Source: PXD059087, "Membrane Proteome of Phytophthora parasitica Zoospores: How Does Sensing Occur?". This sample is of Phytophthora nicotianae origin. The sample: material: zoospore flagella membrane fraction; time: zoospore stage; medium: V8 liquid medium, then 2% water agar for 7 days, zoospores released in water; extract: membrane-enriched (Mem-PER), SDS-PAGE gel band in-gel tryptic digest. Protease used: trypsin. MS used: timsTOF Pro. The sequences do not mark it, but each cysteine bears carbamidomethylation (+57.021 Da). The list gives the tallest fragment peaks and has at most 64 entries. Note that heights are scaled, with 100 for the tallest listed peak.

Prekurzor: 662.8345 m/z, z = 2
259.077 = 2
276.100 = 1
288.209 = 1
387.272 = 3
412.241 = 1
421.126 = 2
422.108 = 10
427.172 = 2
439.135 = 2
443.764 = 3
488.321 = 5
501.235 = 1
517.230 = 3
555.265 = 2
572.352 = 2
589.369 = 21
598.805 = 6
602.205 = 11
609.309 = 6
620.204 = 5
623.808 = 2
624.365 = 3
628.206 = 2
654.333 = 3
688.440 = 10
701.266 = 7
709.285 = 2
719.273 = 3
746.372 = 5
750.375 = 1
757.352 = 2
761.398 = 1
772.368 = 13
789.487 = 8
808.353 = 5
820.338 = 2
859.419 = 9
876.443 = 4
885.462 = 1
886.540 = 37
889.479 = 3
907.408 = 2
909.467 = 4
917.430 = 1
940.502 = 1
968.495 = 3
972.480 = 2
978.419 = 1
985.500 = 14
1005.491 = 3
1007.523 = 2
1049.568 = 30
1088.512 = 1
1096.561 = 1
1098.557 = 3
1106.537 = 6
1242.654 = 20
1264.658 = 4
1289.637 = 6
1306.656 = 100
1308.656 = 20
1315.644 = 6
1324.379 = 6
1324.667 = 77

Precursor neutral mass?
1323.654 Da, where the mass equals 2 times (m/z − 1.00728).

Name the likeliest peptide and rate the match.
QM(+15.99)M(+31.99)PTVTTVIR
Posterior probability: 0.90

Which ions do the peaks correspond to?
- 259.077: b2-NH3
- 276.100: b2
- 387.272: y3
- 421.126: b3-H2O
- 422.108: b3-NH3
- 439.135: b3
- 488.321: y4
- 589.369: y5
- 598.805: y10 2+
- 620.204: b5-NH3
- 654.333: precursor-NH3 2+
- 688.440: y6
- 719.273: b6-NH3
- 789.487: y7
- 886.540: y8
- 1049.568: y9
- 1324.667: precursor

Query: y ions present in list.
y3, y4, y5, y6, y7, y8, y9 and y10.

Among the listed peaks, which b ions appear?
b2 and b3.

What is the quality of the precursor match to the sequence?
theoretical_mz=662.8336; error=+1.3 ppm.